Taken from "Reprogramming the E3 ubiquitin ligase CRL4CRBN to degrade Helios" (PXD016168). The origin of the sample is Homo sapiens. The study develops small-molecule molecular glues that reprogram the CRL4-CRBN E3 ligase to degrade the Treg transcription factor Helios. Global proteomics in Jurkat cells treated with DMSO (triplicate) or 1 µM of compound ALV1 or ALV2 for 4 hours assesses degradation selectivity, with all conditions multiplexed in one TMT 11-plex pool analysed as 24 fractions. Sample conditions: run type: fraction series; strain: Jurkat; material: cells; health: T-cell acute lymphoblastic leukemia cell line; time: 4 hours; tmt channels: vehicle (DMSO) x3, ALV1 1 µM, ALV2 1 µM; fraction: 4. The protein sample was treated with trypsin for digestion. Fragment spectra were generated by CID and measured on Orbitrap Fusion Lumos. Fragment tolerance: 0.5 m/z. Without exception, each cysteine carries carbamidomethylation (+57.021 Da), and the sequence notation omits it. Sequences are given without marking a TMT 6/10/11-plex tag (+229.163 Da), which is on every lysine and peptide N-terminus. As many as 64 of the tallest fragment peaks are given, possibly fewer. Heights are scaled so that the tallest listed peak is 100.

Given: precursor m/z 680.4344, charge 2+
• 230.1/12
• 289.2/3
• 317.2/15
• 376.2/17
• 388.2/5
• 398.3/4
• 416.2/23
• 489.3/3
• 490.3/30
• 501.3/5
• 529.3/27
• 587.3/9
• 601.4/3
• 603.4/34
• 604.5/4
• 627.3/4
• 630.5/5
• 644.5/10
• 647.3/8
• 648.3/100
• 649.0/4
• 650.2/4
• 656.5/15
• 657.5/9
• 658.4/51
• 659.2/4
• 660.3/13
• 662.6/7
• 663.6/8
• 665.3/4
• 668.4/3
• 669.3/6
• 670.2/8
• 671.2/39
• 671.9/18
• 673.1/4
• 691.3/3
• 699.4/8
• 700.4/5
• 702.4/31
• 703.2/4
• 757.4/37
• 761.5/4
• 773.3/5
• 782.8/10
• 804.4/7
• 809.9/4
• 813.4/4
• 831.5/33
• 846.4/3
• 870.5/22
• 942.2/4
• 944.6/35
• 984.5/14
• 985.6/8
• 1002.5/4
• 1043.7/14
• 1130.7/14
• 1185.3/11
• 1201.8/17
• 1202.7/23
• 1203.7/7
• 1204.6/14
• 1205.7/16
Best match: SVIEVINK
Posterior probability: 95%
Chemical formula: C56[13C]8H112N12[15N]2O17; Theoretical neutral mass: 1358.8539 Da; Cleavages seen: 7 of 7; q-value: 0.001; Organism: Homo sapiens; Precursor neutral mass: 1358.854 Da
Explained peaks: b4 at 658.4, precursor-H2O^2+ at 671.2, b5 at 757.4, y6 at 944.6, y3 at 603.4, y5 at 831.5, y4 at 702.4, y2 at 490.3, b3 at 529.3, b2 at 416.2, b6 at 870.5, y1 at 376.2, b1 at 317.2, y7 at 1043.7, b7 at 984.5, b7 isotope at 985.6, a3 at 501.3, a4 at 630.5, a2 at 388.2, b4 isotope at 659.2, y3 isotope at 604.5, b2-H2O at 398.3, y5-H2O at 813.4, y4 isotope at 703.2, a1 at 289.2